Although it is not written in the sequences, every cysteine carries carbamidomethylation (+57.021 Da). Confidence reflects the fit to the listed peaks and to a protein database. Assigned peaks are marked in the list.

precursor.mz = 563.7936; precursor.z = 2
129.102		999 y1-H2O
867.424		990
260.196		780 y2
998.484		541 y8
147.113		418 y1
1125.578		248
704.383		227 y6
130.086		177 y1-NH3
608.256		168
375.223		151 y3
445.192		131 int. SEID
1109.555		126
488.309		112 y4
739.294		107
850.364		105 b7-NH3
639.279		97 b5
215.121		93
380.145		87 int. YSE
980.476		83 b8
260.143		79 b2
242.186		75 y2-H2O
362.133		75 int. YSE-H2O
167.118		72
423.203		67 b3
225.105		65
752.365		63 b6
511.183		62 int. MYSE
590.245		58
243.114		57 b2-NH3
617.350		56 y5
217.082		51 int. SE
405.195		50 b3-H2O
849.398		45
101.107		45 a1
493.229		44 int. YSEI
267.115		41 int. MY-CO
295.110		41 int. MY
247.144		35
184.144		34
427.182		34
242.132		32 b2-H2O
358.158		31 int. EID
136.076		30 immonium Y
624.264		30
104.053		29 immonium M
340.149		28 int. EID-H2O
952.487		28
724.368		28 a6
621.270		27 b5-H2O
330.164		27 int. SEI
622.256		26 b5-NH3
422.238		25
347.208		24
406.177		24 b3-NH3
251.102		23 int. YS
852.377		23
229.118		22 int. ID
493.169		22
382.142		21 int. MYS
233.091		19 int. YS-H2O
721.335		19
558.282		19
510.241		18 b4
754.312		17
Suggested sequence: KMYSEIDIK
Confidence: high
Modified residues: none | Chemical formula: C50H83N11O16S | Calculated monoisotopic mass: 1125.5740 Da | Share of listed intensity explained: 69% | Cleavages seen: 8 of 8 | Precursor neutral mass: 1125.573 Da

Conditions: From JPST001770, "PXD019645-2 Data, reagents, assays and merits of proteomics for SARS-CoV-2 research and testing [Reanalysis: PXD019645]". Enzyme: trypsin. Instrument = Orbitrap Fusion Lumos.